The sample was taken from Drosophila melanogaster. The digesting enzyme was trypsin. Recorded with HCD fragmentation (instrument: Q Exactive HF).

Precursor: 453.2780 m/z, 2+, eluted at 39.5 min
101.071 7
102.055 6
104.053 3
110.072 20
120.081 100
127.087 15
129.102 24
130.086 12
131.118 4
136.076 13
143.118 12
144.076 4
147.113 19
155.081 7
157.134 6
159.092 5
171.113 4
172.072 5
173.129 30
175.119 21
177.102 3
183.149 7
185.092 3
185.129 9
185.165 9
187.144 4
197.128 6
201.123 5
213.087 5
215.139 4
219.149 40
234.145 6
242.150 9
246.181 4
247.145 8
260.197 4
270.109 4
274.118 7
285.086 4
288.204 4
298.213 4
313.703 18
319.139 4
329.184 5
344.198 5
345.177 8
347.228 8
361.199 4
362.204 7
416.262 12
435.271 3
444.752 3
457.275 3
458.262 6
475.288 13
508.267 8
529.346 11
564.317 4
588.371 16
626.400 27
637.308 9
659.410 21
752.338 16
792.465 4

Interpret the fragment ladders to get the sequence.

The precursor at m/z 453.2780 with charge 2+ has a neutral mass of 904.541 Da.

Take water plus a proton (19.018) as the start and read the y series from the C-terminus:
y1 147.113: +128.095 = K
y2 234.145: +87.032 = S
y3 362.204: +128.059 = Q
y4 475.288: +113.084 = L/I
y5 588.371: +113.083 = L/I
y6 659.410: +71.039 = A
Last y -> MH+ (whole peptide): 246.14 = a gap that fits F + V (order open)

What the steps support is <246.14>ALLQSK; they leave the rest open. L is written for L/I.

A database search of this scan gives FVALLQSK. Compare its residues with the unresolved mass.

Gap 246.14 -> FV (246.137)
Calculated mass 904.538 Da; observed 904.541 Da.

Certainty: firm
Assignments:
m/z 147.11: y1 +K
m/z 234.15: y2 +S
m/z 362.20: y3 +Q
m/z 475.29: y4 +L
m/z 588.37: y5 +L
m/z 659.41: y6 +A
m/z 247.15: b2 +FV
m/z 129.10: y1-H2O
m/z 130.09: y1-NH3
m/z 345.18: y3-NH3
m/z 457.28: y4-H2O
m/z 458.26: y4-NH3
m/z 219.15: a2
m/z 298.21: int(ALL)
m/z 329.18: int(LQS)
m/z 101.07: immonium Q
m/z 120.08: immonium F